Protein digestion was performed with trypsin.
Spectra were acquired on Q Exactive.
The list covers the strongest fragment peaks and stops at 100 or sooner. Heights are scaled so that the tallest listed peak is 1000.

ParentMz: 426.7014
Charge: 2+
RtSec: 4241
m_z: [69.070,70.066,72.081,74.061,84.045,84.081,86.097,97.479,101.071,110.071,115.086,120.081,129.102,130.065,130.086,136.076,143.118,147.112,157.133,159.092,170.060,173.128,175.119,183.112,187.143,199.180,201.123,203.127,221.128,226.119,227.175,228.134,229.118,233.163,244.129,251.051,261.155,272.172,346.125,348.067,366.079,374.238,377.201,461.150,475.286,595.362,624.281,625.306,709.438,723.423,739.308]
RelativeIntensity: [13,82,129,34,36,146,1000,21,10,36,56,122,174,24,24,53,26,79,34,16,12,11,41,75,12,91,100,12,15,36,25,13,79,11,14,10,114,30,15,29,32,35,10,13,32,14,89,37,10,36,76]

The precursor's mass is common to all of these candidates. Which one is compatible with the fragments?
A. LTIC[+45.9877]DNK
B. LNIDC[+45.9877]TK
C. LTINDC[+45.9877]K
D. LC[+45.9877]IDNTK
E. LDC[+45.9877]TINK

Candidate E: LDC[+45.9877]TINK.

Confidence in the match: 99%
Peaks accounted for:
86.097  immonium L/I
129.102  y1-H2O+
84.081  immonium K-NH3
261.155  y2+
201.123  a2+
624.281  y5+
229.118  b2+
147.112  y1+
739.308  y6+
374.238  y3+
74.061  immonium T
366.079  internal DC[+45.9877]T
475.286  y4+
348.067  internal DC[+45.9877]T-H2O
130.086  y1-NH3+
244.129  y2-NH3+
461.150  b4-H2O+
228.134  internal IN
251.051  internal C[+45.9877]T